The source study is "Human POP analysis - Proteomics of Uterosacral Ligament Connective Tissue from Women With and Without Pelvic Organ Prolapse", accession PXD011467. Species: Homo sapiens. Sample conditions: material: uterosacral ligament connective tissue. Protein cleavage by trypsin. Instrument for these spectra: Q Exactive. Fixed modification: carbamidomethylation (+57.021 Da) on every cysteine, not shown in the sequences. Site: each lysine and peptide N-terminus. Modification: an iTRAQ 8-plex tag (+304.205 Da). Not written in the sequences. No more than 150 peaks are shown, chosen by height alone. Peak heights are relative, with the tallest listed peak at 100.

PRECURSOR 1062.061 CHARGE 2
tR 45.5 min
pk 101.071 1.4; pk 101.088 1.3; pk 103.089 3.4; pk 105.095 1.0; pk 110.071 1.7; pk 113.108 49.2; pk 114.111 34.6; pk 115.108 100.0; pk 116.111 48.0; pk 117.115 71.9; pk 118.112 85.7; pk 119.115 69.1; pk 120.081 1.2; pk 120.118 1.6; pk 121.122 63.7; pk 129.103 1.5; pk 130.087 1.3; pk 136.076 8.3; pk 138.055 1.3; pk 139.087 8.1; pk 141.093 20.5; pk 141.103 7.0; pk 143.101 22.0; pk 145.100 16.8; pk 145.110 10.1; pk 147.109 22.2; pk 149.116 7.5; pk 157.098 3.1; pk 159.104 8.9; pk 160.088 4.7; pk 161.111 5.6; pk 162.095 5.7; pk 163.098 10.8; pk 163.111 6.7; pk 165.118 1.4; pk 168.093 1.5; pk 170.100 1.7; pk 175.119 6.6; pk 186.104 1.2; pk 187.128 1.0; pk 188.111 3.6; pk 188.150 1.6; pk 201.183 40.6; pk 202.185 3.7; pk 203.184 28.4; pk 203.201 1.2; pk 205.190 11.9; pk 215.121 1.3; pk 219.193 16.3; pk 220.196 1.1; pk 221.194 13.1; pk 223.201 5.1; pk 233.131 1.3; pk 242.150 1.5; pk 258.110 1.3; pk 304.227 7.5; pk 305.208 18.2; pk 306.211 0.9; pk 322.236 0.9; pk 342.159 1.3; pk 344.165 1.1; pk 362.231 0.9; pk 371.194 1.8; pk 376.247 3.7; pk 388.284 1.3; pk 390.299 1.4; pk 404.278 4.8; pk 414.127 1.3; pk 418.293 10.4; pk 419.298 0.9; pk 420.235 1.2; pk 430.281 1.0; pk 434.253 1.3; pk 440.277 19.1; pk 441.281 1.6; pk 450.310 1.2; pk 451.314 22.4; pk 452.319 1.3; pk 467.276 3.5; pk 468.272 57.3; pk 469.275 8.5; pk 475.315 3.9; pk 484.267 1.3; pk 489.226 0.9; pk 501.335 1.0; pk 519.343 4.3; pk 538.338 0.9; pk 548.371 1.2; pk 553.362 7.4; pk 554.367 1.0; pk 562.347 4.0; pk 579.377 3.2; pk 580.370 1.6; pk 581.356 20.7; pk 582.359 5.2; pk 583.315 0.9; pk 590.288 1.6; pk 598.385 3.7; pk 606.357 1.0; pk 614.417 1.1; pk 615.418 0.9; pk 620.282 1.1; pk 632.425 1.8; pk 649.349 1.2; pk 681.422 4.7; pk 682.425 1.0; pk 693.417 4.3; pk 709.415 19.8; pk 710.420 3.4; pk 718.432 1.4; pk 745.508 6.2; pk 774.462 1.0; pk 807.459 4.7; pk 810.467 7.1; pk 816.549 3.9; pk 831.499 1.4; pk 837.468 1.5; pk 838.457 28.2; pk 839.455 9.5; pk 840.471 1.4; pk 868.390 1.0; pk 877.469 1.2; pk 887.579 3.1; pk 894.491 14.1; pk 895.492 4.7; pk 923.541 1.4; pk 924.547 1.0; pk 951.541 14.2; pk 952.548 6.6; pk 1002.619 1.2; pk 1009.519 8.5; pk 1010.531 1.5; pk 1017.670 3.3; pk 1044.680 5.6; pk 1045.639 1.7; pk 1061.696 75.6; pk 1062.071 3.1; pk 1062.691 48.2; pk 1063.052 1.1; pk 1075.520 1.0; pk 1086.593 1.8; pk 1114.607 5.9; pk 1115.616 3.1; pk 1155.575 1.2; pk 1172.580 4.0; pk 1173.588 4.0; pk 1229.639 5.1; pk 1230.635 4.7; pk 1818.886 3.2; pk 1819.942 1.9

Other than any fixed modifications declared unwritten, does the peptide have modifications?
Yes, it has deamidation on N7.

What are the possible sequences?
- YLQEIYN[Deamidated]SNNQK (0.99)

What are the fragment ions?
115.108 -> reporter, 118.112 -> reporter, 117.115 -> reporter, 119.115 -> reporter, 121.122 -> reporter, 468.272 -> b1, 113.108 -> reporter, 116.111 -> reporter, 114.111 -> reporter, 838.457 -> b4, 451.314 -> y1, 581.356 -> b2, 709.415 -> b3, 440.277 -> a1, 951.541 -> b5, 894.491 -> y5, 839.455 -> b4 iso1, 1009.519 -> y6, 469.275 -> b1 iso1, 136.076 -> imm(Y), 553.362 -> a2, 810.467 -> a4, 952.548 -> b5 iso1, 1114.607 -> b6, 582.359 -> b2 iso1, 1229.639 -> b7, 681.422 -> a3, 807.459 -> y4, 1230.635 -> b7 iso1, 895.492 -> y5 iso1, 693.417 -> y3, 1172.580 -> y7, 1173.588 -> y7 iso1, 562.347 -> y2-NH3, 710.420 -> b3 iso1, 579.377 -> y2, 1115.616 -> b6 iso1, 371.194 -> int(LQE), 441.281 -> a1 iso1, 120.118 -> reporter, 1010.531 -> y6 iso1, 101.071 -> imm(Q), 923.541 -> a5, 452.319 -> y1 iso1, 877.469 -> y5-NH3, 924.547 -> a5 iso1, 554.367 -> a2 iso1, 682.425 -> a3 iso1

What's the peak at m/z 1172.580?
The ion y7 accounts for m/z 1172.580: the last 7 residues (YNSNNQK), charge 1+.